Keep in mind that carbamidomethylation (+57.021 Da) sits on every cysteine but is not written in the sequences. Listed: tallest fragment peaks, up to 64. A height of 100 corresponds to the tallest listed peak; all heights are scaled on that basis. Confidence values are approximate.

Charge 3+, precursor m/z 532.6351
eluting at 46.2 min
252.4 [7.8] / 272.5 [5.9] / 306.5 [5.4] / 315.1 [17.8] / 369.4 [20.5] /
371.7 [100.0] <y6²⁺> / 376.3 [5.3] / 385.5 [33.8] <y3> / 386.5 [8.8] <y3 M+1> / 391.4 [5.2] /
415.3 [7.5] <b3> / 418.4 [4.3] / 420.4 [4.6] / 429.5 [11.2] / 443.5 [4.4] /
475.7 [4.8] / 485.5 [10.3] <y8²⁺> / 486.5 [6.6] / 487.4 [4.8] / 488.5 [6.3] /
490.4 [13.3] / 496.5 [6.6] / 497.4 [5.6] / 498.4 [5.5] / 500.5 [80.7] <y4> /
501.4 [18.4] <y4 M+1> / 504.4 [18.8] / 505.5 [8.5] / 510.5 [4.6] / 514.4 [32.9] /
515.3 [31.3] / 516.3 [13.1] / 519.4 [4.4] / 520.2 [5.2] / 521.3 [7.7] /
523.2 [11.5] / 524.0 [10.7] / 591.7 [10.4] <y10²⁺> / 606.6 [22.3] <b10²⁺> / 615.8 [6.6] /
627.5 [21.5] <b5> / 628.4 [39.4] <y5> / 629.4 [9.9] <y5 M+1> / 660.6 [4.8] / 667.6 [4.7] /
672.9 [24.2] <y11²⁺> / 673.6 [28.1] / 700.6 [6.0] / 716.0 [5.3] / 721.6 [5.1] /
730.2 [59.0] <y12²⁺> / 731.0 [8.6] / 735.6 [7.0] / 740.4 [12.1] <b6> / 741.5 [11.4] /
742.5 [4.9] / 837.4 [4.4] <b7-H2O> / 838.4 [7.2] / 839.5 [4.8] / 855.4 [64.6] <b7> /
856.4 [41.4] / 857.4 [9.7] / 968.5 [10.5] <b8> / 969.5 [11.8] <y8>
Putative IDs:
#1 HNYLVLDIKDLPR [near certain, 99%]
Calculated mass: 1594.8831 Da
Backbone bonds with an ion: 9 of 12
Residues whose order the peaks leave open: L4-V5, L11-R13

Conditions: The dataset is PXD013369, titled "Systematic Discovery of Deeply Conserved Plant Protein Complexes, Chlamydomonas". Biological source: Chlamydomonas reinhardtii. Native lysis (liquid N2 grinding, freeze-thaw, NP40 buffer, sonication) or CelLytic PN nuclear extraction; SEC (BioSep-SEC-s4000) or mixed-bed ion exchange (PolyWAX-PolyWAX-PolyCAT); trypsin digestion (SP3 or in solution); C18 desalting; 75 min topspeed CID LC-MS/MS on Orbitrap Fusion or Fusion Lumos. Sample conditions: run type: fraction series; material: whole cells; fraction: 50. Protease: trypsin. Fragmented using CID. Fragment m/z values are accurate only to about 0.5.